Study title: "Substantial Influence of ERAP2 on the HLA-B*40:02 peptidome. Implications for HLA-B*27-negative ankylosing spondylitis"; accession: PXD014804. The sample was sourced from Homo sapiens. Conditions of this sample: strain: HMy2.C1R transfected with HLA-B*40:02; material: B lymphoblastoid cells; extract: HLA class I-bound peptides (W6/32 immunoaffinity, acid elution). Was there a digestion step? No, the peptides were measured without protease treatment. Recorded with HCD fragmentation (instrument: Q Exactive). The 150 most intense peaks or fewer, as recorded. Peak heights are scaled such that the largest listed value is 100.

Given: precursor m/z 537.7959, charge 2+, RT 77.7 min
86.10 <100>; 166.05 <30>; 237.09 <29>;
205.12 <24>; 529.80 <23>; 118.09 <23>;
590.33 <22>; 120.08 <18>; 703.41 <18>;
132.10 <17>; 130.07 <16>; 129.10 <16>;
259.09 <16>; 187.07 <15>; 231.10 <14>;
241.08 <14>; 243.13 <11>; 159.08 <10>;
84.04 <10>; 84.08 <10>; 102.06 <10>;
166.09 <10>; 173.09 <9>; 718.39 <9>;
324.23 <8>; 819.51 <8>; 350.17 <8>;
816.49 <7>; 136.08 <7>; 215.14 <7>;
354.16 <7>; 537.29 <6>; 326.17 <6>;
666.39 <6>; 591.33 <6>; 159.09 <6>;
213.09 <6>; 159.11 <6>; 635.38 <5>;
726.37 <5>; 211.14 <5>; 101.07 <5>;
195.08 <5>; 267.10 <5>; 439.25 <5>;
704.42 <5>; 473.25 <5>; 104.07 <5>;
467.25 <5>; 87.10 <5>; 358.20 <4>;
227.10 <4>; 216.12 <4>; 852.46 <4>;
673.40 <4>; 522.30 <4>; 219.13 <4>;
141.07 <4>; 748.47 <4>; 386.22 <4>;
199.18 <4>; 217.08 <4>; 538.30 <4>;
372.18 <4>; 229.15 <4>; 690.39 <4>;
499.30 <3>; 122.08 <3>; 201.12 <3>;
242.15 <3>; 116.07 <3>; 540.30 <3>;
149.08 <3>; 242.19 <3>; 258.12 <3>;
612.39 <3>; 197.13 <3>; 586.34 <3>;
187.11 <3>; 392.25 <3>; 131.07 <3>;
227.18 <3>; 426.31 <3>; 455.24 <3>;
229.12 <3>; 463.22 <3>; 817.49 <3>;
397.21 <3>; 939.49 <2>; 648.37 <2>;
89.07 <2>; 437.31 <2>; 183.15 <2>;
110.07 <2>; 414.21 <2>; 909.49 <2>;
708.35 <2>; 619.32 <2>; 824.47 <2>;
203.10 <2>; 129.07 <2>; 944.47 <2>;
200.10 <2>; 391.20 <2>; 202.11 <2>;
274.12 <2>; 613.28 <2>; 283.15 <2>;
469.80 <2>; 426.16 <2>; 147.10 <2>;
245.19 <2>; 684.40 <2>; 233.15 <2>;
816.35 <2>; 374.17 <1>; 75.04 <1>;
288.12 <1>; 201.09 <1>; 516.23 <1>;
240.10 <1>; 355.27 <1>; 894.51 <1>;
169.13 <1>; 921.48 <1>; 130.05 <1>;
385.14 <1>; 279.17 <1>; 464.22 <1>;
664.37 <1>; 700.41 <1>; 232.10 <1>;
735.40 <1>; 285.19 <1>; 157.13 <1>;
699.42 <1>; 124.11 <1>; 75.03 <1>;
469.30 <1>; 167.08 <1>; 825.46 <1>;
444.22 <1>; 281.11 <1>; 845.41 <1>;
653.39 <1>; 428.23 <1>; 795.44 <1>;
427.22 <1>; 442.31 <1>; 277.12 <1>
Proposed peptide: EEIIKAWSV
Conf.: 99%
PTMs: none
Monoisotopic mass: 1073.5757 Da
Precursor error: +1.4 ppm
Matched intensity: 40%
Bonds covered: 6 of 8
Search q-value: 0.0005
Protein: Kynurenine--oxoglutarate transaminase 3 (KYAT3, Q6YP21)
Residues: 443-451
Species: Homo sapiens
Precursor neutral mass: 1073.577 Da
Peak annotations: E-H2O immonium = 84.04; K-NH3 immonium = 84.08; L/I immonium = 86.10; L/I immonium M+1 = 87.10; a1 = 102.06; y1 = 118.09; W immonium = 159.09; y2-H2O = 187.11; y2 = 205.12; a2 = 231.10; a2 M+1 = 232.10; b2-H2O = 241.08; b2 = 259.09; b3-H2O = 354.16; internal IIK = 355.27; b3 = 372.18; internal KAW = 386.22; y3 = 391.20; internal IIKA = 426.31; y4-H2O = 444.22; b4-H2O = 467.25; internal KAWS = 473.25; internal IKAW = 499.30; y5 = 590.33; y5 M+1 = 591.33; b6-H2O = 666.39; y6 = 703.41; y6 M+1 = 704.42; y7 = 816.49; b7-H2O = 852.46; b8-H2O = 939.49
Probable co-eluting peptide: GETDPLLIAM[Oxidation]/2 at m/z 538.27, with y1 = 166.05; b2 = 187.07; y2 = 237.09; b3 = 288.12; y3 = 350.17; b6 = 613.28; b7 = 726.37